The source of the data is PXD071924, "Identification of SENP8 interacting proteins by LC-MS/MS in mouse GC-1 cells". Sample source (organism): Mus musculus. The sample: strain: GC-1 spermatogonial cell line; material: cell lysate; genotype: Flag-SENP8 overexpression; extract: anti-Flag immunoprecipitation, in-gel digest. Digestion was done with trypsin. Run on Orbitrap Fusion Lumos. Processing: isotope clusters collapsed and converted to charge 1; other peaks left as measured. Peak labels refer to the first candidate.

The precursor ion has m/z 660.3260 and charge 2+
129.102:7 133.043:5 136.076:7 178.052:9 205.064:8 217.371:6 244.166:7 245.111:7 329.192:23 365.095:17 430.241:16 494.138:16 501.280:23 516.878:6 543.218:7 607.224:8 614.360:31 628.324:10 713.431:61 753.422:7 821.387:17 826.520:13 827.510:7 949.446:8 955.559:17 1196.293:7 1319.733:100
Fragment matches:
y3 +PGR: 329.192
y4 +T: 430.241
y5 +A: 501.280
y6 +I: 614.360
y7 +V: 713.431
y8 +I: 826.520
y9 +E: 955.559
b2 +M[Oxidation]G: 205.064
b3 +C[Carbamidomethyl]: 365.095
b4 +E: 494.138
b5 +I: 607.224
parent-64^2: 628.324
imm(C(cam)): 133.043
Assignment: M[Oxidation]GC[Carbamidomethyl]EIVIATPGR (prob. 0.99)
Calculated monoisotopic mass: 1318.6373 Da
Precursor mass error: +0.1 ppm
Bonds covered: 8 of 11
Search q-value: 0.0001
Protein: Probable ATP-dependent RNA helicase DDX23 (Ddx23, D3Z0M9)
Organism: Mus musculus
Measured neutral mass: 1318.637 Da
Order not shown by the fragments: M1-G2, P10-R12